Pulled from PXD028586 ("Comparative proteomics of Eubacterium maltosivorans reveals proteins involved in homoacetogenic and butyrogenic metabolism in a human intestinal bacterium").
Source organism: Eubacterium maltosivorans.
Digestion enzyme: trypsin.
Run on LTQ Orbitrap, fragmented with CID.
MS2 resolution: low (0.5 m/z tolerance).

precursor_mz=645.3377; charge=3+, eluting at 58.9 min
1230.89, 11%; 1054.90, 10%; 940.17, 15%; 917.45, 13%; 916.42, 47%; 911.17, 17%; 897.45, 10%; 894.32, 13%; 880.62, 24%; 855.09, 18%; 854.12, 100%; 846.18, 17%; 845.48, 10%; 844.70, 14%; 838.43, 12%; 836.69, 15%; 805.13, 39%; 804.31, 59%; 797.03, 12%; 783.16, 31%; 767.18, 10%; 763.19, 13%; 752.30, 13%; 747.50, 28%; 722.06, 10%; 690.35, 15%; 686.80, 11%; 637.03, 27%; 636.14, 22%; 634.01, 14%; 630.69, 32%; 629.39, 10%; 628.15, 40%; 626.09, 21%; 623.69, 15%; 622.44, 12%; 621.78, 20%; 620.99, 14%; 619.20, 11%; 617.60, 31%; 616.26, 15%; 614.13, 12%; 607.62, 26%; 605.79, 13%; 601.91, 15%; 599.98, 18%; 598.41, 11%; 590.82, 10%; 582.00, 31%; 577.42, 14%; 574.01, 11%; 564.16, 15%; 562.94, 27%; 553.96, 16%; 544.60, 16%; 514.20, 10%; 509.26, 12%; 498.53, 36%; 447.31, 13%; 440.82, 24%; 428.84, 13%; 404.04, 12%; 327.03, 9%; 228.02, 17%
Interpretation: LNVNGGAIALGHPVGASGC[+71.0371]R
Probability: 99%
Also possible: none
PTMs: propionamide on C19; Intensity explained: 32%; Cleavages seen: 10 of 19; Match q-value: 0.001; Order not shown by the fragments: L10-V14, G15-C19
Labelled peaks:
1230.89, 11% = n/a; 1054.90, 10% = n/a; 940.17, 15% = n/a; 917.45, 13% = n/a; 916.42, 47% = n/a; 911.17, 17% = y_19++; 897.45, 10% = n/a; 894.32, 13% = n/a; 880.62, 24% = b_19++; 855.09, 18% = n/a; 854.12, 100% = y_18++; 846.18, 17% = n/a; 845.48, 10% = n/a; 844.70, 14% = n/a; 838.43, 12% = n/a; 836.69, 15% = n/a; 805.13, 39% = n/a; 804.31, 59% = y_17++; 797.03, 12% = n/a; 783.16, 31% = n/a; 767.18, 10% = n/a; 763.19, 13% = n/a; 752.30, 13% = n/a; 747.50, 28% = y_16++; 722.06, 10% = n/a; 690.35, 15% = y_14++; 686.80, 11% = n/a; 637.03, 27% = n/a; 636.14, 22% = n/a; 634.01, 14% = n/a; 630.69, 32% = n/a; 629.39, 10% = n/a; 628.15, 40% = n/a; 626.09, 21% = b_7; 623.69, 15% = n/a; 622.44, 12% = n/a; 621.78, 20% = n/a; 620.99, 14% = y_6; 619.20, 11% = n/a; 617.60, 31% = n/a; 616.26, 15% = n/a; 614.13, 12% = n/a; 607.62, 26% = b_13++ or y_19+++; 605.79, 13% = n/a; 601.91, 15% = n/a; 599.98, 18% = n/a; 598.41, 11% = y_12++; 590.82, 10% = n/a; 582.00, 31% = n/a; 577.42, 14% = n/a; 574.01, 11% = n/a; 564.16, 15% = n/a; 562.94, 27% = y_11++; 553.96, 16% = n/a; 544.60, 16% = n/a; 514.20, 10% = n/a; 509.26, 12% = n/a; 498.53, 36% = y_16+++; 447.31, 13% = n/a; 440.82, 24% = n/a; 428.84, 13% = n/a; 404.04, 12% = n/a; 327.03, 9% = b_3; 228.02, 17% = b_2